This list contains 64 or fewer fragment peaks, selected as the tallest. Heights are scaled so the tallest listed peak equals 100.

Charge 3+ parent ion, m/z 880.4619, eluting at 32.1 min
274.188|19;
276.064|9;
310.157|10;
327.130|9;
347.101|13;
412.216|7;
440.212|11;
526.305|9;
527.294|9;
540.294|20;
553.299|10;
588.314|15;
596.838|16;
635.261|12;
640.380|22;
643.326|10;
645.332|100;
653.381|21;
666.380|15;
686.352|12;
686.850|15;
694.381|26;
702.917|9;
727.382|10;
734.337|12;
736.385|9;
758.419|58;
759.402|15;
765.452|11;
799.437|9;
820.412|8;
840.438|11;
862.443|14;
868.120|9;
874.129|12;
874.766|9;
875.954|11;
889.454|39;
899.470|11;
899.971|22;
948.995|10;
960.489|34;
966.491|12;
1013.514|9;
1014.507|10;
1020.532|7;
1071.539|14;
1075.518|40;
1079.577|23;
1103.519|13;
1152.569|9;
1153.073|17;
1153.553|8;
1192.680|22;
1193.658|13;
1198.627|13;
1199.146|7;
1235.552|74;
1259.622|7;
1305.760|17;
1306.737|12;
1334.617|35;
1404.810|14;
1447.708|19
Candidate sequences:
1. IKGNVQPDNILLVC(+57.02)DAMIGQDAVR [0.99]
PTMs: carbamidomethylation on C14
Elemental formula: C112H191N33O36S2
Calculated monoisotopic mass: 2638.3571 Da
Matched intensity: 63%
Bonds covered: 13 of 23
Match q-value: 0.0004
From protein: Signal recognition particle protein (ffh, A0AAE6G2Y4)
Taxon: Myxococcus xanthus
Neutral mass: 2638.364 Da
Termini: one end was not made by the enzyme
Order not shown by the fragments: I1-Q6, P7-N9, Q20-A22, V23-R24
Peak labels: 645.332: y6 | 1235.552: y11 | 758.419: y7 | 1075.518: y10 | 889.454: y8 | 1334.617: y12 | 960.489: y9 | 1079.577: b10 | 640.380: b6 | 1192.680: b11 | 653.381: b12++ | 540.294: b10++ | 1447.708: y13 | 274.188: y2 | 1305.760: b12 | 596.838: b11++ | 588.314: y5 | 666.380: internal PDNILL | 1404.810: b13 | 347.101: internal C(+57.02)DA | 966.491: b9 | 440.212: internal VQPD | 840.438: b15++ | 875.954: b16++ | 553.299: internal PDNIL | 702.917: b13++ | 327.130: internal PDN | 276.064: internal C(+57.02)D

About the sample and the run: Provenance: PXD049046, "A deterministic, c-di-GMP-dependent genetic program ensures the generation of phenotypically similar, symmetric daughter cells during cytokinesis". Organism(s): Myxococcus xanthus. The sample: material: cells; treatment: biotin 100 µM and cephalexin 35 µg/ml; time: 4 h; medium: 1% CTT liquid medium; extract: streptavidin enrichment of biotinylated proteins, on-bead tryptic digest. The peptides result from digestion with trypsin. Acquisition details: instrument Orbitrap Exploris 480, fragmentation HCD.